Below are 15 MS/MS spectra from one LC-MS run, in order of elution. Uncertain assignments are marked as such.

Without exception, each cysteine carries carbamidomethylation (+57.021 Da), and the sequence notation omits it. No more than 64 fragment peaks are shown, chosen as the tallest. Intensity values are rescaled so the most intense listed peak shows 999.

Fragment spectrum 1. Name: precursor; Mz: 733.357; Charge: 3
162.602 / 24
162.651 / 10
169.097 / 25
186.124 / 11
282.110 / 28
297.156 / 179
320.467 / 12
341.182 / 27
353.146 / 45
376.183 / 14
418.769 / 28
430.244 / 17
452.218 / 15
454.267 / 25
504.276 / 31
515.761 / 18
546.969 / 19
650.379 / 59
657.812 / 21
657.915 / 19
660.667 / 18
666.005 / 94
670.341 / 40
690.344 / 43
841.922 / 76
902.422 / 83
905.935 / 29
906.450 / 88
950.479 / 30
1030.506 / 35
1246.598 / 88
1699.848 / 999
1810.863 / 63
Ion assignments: y3 at 376.183 | y4 at 504.276 | y6 at 690.344 | y8 at 902.422 | y9 at 1030.506 | y9++ at 515.761 | y11 at 1246.598 | y16 at 1699.848 | y19+++ at 666.005 | y16-NH3++ at 841.922 | y17-NH3 at 1810.863 | y17-NH3++ at 905.935 | b3-H2O at 282.110 | b4-H2O at 353.146 | int. PA at 169.097 | int. PAQ at 297.156 | int. DKP at 341.182 | int. PTAAI at 454.267
Proposed sequence: DSPAQPTAAITDKPDGEKKND
Certainty: fairly confident, 90%
Modified residues: none | Chemical formula: C91H148N26O37 | Theoretical neutral mass: 2197.0499 Da | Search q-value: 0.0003

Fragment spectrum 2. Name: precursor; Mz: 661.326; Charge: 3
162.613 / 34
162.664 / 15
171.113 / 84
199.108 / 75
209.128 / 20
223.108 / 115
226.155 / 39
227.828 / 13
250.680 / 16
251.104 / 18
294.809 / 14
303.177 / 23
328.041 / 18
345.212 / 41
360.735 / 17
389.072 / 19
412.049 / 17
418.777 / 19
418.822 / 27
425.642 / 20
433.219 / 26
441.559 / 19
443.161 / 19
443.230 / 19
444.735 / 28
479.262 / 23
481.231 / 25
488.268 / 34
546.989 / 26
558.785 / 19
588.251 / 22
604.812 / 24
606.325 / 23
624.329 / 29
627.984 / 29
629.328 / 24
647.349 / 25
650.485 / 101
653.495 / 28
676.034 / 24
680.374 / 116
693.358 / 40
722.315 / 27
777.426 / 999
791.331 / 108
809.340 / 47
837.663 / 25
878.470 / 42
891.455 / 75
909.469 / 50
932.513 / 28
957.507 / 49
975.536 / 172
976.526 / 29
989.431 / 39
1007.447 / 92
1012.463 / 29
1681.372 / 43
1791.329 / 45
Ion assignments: y3 at 345.212 | y6 at 680.374 | y7 at 777.426 | y8 at 878.470 | y9 at 975.536 | y9++ at 488.268 | b2 at 226.155 | b6 at 722.315 | b7 at 809.340 | b9 at 1007.447 | y9-H2O at 957.507 | y9-H2O++ at 479.262 | b2-NH3 at 209.128 | b6-H3PO4 at 624.329 | b7-H2O at 791.331 | b9-H3PO4 at 909.469 | b9-H2O at 989.431 | int. PT-CO at 171.113 | int. PT at 199.108 | int. TPPH at 433.219
Proposed sequence: KPS(+79.97)SIESPTPTPPHTPTK
Certainty: tentative, 50%
Could also be: KPSS(+79.97)IESPTPTPPHTPTK (tentative, 40%); other (doubtful, 10%)

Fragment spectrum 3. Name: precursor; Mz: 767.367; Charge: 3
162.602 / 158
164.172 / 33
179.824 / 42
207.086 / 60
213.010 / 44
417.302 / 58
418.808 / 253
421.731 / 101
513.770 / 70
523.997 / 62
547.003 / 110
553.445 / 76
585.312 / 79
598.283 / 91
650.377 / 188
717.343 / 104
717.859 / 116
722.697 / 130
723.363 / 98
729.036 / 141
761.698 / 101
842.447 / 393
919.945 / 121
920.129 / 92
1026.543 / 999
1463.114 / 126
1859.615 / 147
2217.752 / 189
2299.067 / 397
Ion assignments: y7 at 842.447 | y7++ at 421.731 | y9 at 1026.543 | y9++ at 513.770 | b6 at 598.283 | precursor-NH3+++ at 761.698
Proposed sequence: SPTSPQKY(+79.97)PAHPSPQNSLQR
Certainty: doubtful, 25%
Could also be: S(+79.97)PTSPQKYPAHPSPQNSLQR (doubtful, 20%); SPTS(+79.97)PQKYPAHPSPQNSLQR (doubtful, 10%); other (tentative, 45%)

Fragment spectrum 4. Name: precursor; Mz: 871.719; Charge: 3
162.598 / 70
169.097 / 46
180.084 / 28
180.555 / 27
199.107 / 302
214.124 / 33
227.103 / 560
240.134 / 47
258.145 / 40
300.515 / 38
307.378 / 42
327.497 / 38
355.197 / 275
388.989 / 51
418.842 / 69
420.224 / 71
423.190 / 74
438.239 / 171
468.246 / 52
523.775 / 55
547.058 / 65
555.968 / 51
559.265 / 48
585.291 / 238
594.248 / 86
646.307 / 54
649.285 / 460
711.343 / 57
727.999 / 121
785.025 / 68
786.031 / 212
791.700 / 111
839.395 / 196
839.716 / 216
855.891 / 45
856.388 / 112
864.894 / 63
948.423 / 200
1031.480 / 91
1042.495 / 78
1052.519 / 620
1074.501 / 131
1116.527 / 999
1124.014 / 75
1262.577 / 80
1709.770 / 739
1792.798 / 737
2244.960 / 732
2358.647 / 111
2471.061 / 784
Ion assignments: y3 at 423.190 | y5 at 649.285 | y8 at 948.423 | y10 at 1116.527 | y15 at 1709.770 | y19 at 2244.960 | y21 at 2471.061 | b3 at 240.134 | b19++ at 1031.480 | y2-H2O at 258.145 | y5-CH4SO at 585.291 | y10-CH4SO at 1052.519 | y16-H3PO4 at 1792.798 | b12-H3PO4 at 1262.577 | int. AP at 169.097 | int. PE-CO at 199.107 | int. PE at 227.103 | int. PEK at 355.197 | int. PAGEL at 468.246 | int. PETEH at 594.248
Proposed sequence: AAPEPEKT(+79.97)PETEHPAGELPEM(+15.99)EK
Certainty: fairly confident, 95%
Could also be: AAPEPEKTPET(+79.97)EHPAGELPEM(+15.99)EK (doubtful, 5%)
Modified residues: phosphorylation on T8 and oxidation on M21 | Chemical formula: C108H170N27O44PS | Theoretical neutral mass: 2612.1353 Da | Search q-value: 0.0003

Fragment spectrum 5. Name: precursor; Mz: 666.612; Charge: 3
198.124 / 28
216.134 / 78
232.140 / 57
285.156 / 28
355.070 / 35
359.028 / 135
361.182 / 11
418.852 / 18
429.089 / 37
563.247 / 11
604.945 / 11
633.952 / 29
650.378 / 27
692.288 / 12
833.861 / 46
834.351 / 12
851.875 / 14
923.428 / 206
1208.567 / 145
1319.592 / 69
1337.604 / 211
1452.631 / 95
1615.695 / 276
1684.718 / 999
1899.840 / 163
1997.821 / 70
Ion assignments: y2 at 232.140 | y3 at 361.182 | y7 at 923.428 | y10 at 1208.567 | y11 at 1337.604 | y12 at 1452.631 | y13 at 1615.695 | b2 at 216.134 | y11-H2O at 1319.592 | y14-H3PO4 at 1684.718 | b2-H2O at 198.124 | b3-H3PO4 at 285.156 | b5-H3PO4 at 563.247 | b6-H3PO4 at 692.288 | precursor-H3PO4+++ at 633.952 | precursor at 1997.821
Proposed sequence: SKS(+79.97)YDEGLDNYREEGR
Certainty: tentative, 60%
Could also be: S(+79.97)KSYDEGLDNYREEGR (tentative, 40%)

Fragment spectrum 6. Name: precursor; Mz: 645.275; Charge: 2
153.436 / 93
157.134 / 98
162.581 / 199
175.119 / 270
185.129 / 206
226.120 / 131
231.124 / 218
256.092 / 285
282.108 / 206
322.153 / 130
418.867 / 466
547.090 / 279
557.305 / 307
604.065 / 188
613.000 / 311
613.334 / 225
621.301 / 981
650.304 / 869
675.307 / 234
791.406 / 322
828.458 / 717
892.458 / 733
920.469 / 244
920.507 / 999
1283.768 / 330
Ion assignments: y1 at 175.119 | y2 at 322.153 | y5 at 621.301 | y7 at 791.406 | y8 at 892.458 | y5-CH4SO at 557.305 | y8-CH4SO at 828.458
Proposed sequence: S(+79.97)TETGLAVEM(+15.99)R
Certainty: tentative, 40%
Could also be: S(+79.97)TETGIAVEM(+15.99)R (tentative, 40%); ST(+79.97)ETGLAVEM(+15.99)R (doubtful, 20%)

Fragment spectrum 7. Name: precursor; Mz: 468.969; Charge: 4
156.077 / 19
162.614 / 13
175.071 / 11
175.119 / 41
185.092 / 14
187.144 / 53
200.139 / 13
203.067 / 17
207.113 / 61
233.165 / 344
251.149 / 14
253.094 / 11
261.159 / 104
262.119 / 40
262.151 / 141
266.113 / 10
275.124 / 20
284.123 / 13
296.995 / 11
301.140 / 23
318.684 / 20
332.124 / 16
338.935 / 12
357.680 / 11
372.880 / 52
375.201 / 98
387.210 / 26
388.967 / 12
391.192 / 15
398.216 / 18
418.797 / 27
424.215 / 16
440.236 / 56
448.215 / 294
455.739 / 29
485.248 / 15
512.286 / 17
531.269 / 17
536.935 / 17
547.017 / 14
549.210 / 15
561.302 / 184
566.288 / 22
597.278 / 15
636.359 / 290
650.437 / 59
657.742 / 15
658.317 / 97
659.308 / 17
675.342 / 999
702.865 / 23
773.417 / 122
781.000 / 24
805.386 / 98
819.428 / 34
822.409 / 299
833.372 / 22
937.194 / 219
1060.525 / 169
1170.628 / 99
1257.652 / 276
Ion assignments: y1 at 175.119 | y3 at 440.236 | y5 at 636.359 | y5++ at 318.684 | y6 at 773.417 | y6++ at 387.210 | y7++ at 455.739 | y8++ at 512.286 | y9 at 1170.628 | y10 at 1257.652 | y11++ at 702.865 | b3-H3PO4 at 284.123 | int. FLH at 398.216 | int. SFLH at 485.248
Proposed sequence: S(+79.97)VDSFSFLHHPVHQR
Certainty: leaning, 80%
Could also be: SVDS(+79.97)FSFLHHPVHQR (doubtful, 15%)
Another precursor seems to contribute: IFNLGESR (2+), giving b2 at 261.159 | y2 at 262.151 | b3 at 375.201 | y3 at 391.192 | y4 at 448.215 | y5 at 561.302 | y6 at 675.342 | y7 at 822.409

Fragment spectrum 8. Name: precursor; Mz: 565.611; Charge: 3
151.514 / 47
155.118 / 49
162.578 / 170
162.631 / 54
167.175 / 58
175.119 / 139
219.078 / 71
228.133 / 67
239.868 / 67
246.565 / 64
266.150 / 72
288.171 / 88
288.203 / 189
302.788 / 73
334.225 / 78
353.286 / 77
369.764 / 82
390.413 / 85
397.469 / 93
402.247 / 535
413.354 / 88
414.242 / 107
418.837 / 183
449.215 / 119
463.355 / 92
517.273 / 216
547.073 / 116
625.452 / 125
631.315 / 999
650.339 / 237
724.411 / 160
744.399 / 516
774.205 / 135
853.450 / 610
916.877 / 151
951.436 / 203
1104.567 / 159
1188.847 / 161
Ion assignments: y1 at 175.119 | y3 at 402.247 | y4 at 517.273 | y5 at 631.315 | y6 at 744.399 | b4 at 414.242 | b8 at 951.436 | b7-H3PO4 at 724.411 | b8-H3PO4 at 853.450 | int. LN at 228.133
Proposed sequence: GSIRQS(+79.97)LELNDLNR
Certainty: fairly confident, 85%
Could also be: GS(+79.97)IRQSLELNDLNR (doubtful, 10%)
Modified residues: phosphorylation on S6 | Chemical formula: C66H116N23O27P | Theoretical neutral mass: 1693.8149 Da | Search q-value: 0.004

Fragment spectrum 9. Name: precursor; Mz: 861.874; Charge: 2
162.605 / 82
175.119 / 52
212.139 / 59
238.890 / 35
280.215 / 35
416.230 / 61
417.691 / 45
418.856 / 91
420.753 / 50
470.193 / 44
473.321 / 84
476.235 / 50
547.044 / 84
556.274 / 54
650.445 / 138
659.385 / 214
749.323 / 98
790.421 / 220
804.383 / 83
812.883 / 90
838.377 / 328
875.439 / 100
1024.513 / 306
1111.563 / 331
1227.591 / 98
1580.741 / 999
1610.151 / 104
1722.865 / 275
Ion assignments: y1 at 175.119 | y4 at 473.321 | y6 at 659.385 | y7 at 790.421 | y9 at 1024.513 | y10 at 1111.563 | y10++ at 556.274 | precursor-H3PO4++ at 812.883
Proposed sequence: TS(+79.97)LDDSYAMGEGLKR
Certainty: tentative, 50%
Could also be: T(+79.97)SLDDSYAMGEGLKR (tentative, 40%)

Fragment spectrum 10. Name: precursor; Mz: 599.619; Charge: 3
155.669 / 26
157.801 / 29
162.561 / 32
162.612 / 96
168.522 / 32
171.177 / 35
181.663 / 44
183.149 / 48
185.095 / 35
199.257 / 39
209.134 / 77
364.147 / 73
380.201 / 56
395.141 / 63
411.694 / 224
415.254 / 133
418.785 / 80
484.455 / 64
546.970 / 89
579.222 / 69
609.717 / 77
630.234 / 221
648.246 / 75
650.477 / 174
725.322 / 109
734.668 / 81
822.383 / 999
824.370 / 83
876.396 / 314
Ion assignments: y6 at 725.322 | y7 at 822.383 | y7++ at 411.694 | b3 at 395.141 | b5 at 579.222 | b8 at 876.396 | b6-H2O at 648.246
Proposed sequence: ARS(+79.97)PSSPIVPSCFSPK
Certainty: leaning, 80%
Could also be: other (doubtful, 20%)

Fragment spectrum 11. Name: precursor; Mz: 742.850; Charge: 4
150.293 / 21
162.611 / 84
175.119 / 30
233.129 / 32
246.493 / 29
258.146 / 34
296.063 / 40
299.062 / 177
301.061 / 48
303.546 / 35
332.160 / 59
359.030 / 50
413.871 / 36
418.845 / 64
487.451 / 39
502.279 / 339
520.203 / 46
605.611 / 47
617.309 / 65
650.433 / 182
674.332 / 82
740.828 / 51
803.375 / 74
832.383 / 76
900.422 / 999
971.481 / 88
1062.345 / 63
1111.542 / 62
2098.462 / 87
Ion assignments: y1 at 175.119 | y4 at 502.279 | y5 at 617.309 | y6 at 674.332 | y7 at 803.375 | y8 at 900.422 | b3 at 332.160 | b9 at 832.383 | int. KE at 258.146 | int. PYSGD at 520.203
Proposed sequence: APYSGDVAAVTNSIRKES(+79.97)AAPEGDVPMR
Certainty: tentative, 40%
Could also be: APYSGDVAAVTNS(+79.97)IRKESAAPEGDVPMR (doubtful, 25%); APYSGDVAAVT(+79.97)NSIRKESAAPEGDVPMR (doubtful, 20%)

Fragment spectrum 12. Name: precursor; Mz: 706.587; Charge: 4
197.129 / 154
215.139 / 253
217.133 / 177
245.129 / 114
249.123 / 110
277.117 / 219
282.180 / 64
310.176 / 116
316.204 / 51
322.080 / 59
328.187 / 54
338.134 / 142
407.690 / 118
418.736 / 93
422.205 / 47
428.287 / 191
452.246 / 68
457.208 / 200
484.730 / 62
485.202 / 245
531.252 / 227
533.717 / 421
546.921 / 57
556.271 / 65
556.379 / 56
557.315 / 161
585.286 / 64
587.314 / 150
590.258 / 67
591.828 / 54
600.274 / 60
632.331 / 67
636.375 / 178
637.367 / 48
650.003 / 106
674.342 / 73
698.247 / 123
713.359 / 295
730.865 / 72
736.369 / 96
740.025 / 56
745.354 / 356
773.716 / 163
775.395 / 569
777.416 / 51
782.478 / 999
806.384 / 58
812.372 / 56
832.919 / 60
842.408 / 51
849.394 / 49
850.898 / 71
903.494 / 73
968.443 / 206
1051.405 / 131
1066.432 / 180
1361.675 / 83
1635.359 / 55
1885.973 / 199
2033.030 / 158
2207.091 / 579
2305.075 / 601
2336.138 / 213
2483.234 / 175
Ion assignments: y5 at 587.314 | y6 at 674.342 | y7 at 775.395 | y8 at 903.494 | y8++ at 452.246 | y10++ at 557.315 | y19+++ at 740.025 | y20 at 2305.075 | y11-H3PO4++ at 591.828 | y13-H3PO4++ at 713.359 | y14-H3PO4++ at 777.416 | y17-H3PO4 at 1885.973 | y18-H3PO4 at 2033.030 | y20-H3PO4 at 2207.091 | y21-H3PO4 at 2336.138 | y22-H3PO4 at 2483.234 | a2 at 215.139
Proposed sequence: ELFESSFGFQKQDS(+79.97)PIKTSPVSER
Certainty: confident, 99%
Modified residues: phosphorylation on S14 | Chemical formula: C122H188N31O44P | Theoretical neutral mass: 2822.3164 Da

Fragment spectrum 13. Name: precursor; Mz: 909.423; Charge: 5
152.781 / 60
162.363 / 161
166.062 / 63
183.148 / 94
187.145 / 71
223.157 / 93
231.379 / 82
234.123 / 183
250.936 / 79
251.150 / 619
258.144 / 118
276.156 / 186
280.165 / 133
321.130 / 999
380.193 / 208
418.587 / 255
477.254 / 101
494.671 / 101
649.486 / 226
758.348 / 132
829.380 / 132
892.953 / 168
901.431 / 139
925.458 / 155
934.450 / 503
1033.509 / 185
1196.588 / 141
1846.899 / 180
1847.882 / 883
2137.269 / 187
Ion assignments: y2 at 276.156 | y8 at 934.450 | y9 at 1033.509 | y10 at 1196.588 | y16++ at 925.458 | b2 at 251.150 | b3 at 380.193 | b7 at 758.348 | b8 at 829.380 | y2-H2O at 258.144 | a2 at 223.157
Proposed sequence: LHEGYASASMLEEQAHDKFPLS(+79.97)TAPISPQMYVGTQEKDEK
Certainty: doubtful, 25%
Could also be: LHEGYASAS(+79.97)MLEEQAHDKFPLSTAPISPQMYVGTQEKDEK (doubtful, 20%); LHEGYASASMLEEQAHDKFPLST(+79.97)APISPQMYVGTQEKDEK (doubtful, 10%); LHEGYASASMLEEQAHDKFPLSTAPIS(+79.97)PQMYVGTQEKDEK (doubtful, 5%); other (tentative, 40%)

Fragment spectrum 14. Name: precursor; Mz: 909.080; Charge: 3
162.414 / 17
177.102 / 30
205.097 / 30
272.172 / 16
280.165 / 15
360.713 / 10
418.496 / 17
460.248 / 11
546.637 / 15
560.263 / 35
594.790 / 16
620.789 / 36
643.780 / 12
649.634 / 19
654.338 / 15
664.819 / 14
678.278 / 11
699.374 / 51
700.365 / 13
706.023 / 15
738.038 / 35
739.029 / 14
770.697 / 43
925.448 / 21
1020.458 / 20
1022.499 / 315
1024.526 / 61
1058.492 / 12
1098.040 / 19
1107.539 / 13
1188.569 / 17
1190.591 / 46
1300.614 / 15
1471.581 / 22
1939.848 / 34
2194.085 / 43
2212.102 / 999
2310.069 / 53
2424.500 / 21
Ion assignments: y2 at 272.172 | y4 at 460.248 | y6 at 654.338 | y9 at 925.448 | y10 at 1022.499 | y12++ at 643.780 | b2 at 205.097 | y12-H3PO4 at 1188.569 | y12-H3PO4++ at 594.790 | y21-H3PO4++ at 1058.492 | y23-H3PO4 at 2310.069 | a2 at 177.102
Proposed sequence: GFIPPSLTSSTLAS(+79.97)PS(+79.97)PPSSGHSTPR
Certainty: leaning, 70%
Could also be: GFIPPS(+79.97)LTSSTLASPS(+79.97)PPSSGHSTPR (doubtful, 10%); other (doubtful, 20%)

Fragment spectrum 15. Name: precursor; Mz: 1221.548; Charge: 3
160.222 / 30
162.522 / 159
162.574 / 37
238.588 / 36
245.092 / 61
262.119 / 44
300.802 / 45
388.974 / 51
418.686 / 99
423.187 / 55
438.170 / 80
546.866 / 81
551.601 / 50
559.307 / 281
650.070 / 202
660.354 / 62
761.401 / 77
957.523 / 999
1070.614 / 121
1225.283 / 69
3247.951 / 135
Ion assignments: y5 at 559.307 | y6 at 660.354 | y7 at 761.401 | y9 at 957.523 | y10 at 1070.614 | b2 at 262.119 | b2-NH3 at 245.092
Proposed sequence: NFS(+79.97)PLATDIMSHTCGSLDESADYLPVTTPSVEK
Certainty: doubtful, 25%
Could also be: NFSPLATDIMSHTCGSLDES(+79.97)ADYLPVTTPSVEK (doubtful, 10%); NFSPLATDIMSHTCGS(+79.97)LDESADYLPVTTPSVEK (doubtful, 10%); NFSPLATDIMS(+79.97)HTCGSLDESADYLPVTTPSVEK (doubtful, 10%); other (tentative, 45%)

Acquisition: Source organism: Carassius carassius. The study asks how protein phosphorylation in the brain and liver of the anoxia-tolerant crucian carp changes during anoxia and reoxygenation. Fish were kept 5 days in normoxia, 5 days in anoxia, or 5 days in anoxia followed by 1 day of reoxygenation, and phosphopeptides were quantified label-free. This deposit holds only brain runs. Sample conditions: material: brain; extract: phosphopeptides (TiO2 enrichment). Digestion was done with trypsin. Run on Q Exactive.